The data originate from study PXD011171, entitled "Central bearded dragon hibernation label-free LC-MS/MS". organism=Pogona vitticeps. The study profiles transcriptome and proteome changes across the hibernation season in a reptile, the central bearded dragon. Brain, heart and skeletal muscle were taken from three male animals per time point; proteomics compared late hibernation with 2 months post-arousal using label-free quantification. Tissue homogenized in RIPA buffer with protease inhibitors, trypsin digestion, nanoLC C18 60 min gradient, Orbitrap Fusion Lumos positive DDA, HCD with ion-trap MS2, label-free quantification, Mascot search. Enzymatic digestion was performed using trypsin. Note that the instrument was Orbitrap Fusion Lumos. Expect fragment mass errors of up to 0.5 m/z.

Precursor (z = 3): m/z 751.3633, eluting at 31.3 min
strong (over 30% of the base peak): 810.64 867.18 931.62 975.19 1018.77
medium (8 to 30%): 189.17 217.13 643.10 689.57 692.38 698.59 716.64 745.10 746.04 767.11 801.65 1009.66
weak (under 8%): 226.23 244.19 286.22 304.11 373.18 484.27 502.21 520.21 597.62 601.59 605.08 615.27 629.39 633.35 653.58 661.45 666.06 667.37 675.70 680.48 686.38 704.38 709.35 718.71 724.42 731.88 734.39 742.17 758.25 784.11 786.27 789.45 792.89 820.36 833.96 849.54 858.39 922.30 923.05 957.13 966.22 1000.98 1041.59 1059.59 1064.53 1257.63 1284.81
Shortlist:
1. SESSEISTTESNQSTPQKRR (0.99)
Monoisotopic mass: 2251.0676 Da
Share of listed intensity explained: 67%
Backbone bonds with an ion: 10 of 19
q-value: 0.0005
Protein: Sister chromatid cohesion protein PDS5 homolog B (PDS5B, A0A6J0T6I1)
Taxon: Pogona vitticeps
Order taken from the database: S1-E2, S11-S14, T15-R20
Assigned peaks:
601.59  y10++
666.06  y11++
716.64  y12++
767.11  y13++
810.64  y14++
867.18  y15++
931.62  y16++
975.19  y17++
1018.77  y18++
217.13  b2
304.11  b3
520.21  b5
633.35  b6
734.39  b14++
667.37  y5-NH3
801.65  y14-H2O++
1009.66  y18-H2O++
373.18  b4-H2O
502.21  b5-H2O
615.27  b6-H2O
189.17  a2
692.38  a7